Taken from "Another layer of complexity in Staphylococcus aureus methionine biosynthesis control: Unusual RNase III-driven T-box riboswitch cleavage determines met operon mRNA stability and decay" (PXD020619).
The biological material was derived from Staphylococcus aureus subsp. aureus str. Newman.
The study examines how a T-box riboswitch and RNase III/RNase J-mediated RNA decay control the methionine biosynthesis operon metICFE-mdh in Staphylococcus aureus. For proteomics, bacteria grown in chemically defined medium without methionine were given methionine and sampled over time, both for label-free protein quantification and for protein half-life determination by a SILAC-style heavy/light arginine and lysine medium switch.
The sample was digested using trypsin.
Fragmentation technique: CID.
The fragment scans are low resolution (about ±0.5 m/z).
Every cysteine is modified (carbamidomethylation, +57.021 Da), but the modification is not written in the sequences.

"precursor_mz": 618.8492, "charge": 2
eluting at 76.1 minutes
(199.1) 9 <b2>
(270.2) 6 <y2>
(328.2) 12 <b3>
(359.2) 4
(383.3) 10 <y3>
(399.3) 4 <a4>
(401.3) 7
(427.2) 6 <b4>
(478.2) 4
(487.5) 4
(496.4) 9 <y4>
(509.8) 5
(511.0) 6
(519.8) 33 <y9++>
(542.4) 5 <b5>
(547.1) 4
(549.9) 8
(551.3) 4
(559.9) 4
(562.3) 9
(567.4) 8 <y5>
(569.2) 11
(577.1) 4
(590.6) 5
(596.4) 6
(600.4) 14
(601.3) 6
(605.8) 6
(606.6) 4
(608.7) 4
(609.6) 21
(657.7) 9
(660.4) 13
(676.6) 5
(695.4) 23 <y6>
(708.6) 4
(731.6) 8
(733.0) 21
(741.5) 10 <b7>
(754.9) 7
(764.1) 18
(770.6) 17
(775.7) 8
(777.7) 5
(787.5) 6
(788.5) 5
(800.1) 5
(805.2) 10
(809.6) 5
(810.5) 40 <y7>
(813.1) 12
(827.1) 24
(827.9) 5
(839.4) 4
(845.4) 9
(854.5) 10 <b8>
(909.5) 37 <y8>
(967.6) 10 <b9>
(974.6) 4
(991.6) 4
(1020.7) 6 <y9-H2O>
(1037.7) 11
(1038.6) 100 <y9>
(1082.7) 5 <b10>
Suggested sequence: VVEVDQALLDK(+8.01)
Confidence: confident
Chemical formula: C48[13C]6H93N11[15N]2O19
Mass error: -1.1 ppm
Matched intensity: 49%
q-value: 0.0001
From protein: Isoleucine--tRNA ligase (ileS, A6QG93)
Location: 787-797
Species: Staphylococcus aureus
Order not shown by the fragments: none